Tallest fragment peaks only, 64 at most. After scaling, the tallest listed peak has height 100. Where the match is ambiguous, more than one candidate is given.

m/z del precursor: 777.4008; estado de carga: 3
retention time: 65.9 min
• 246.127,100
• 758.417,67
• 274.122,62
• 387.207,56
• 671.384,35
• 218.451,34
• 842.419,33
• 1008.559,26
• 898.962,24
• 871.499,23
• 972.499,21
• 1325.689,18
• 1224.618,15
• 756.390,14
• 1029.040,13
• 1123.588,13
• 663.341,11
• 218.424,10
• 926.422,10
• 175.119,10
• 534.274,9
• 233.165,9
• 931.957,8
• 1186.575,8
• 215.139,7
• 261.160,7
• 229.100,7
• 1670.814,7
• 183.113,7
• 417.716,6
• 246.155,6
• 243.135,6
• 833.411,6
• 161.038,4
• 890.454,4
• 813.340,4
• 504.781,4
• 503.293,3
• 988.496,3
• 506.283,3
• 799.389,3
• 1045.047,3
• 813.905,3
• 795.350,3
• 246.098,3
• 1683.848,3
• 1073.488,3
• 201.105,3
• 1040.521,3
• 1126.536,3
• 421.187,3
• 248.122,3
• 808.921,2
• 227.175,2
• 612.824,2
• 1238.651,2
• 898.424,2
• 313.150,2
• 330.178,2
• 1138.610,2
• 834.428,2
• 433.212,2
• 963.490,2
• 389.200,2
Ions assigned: y1 at 175.119, y2 at 246.155, y5 at 503.293, y7 at 671.384, y8 at 758.417, y9 at 871.499, y10 at 1008.559, y10^2 at 504.781, y11 at 1123.588, y12 at 1224.618, y12^2 at 612.824, y13 at 1325.689, y13^2 at 663.341, y15^2 at 756.390, y16^2 at 813.905, y17 at 1683.848, y17^2 at 842.419, y18^2 at 898.962, y19^2 at 972.499, y20^2 at 1029.040, b2 at 274.122, b3 at 387.207, b4 at 534.274, y17-18^2 at 833.411, y18-17^2 at 890.454, y19-18^2 at 963.490, a2 at 246.127, a4 at 506.283, internal LL at 227.175, internal LF-28 at 233.165, internal LF at 261.160, internal SPAG at 313.150, internal SVTT at 389.200
Peptide candidates: {"C[Carbamidomethyl]LLFLGDSVTTDHISPAGSIAR": 0.99}
Calculated mass: 2329.1736 Da
Explained intensity: 79%
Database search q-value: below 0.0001
Observed mass: 2329.181 Da
Order taken from the database: C1-L2, S8-V9, P16-A17, G18-I20

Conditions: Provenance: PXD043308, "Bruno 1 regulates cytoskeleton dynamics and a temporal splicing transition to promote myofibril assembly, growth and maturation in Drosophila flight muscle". Sample organism: Drosophila melanogaster. Sample details: material: flight muscle. The proteins were cleaved with trypsin. Setup: Q Exactive HF, HCD.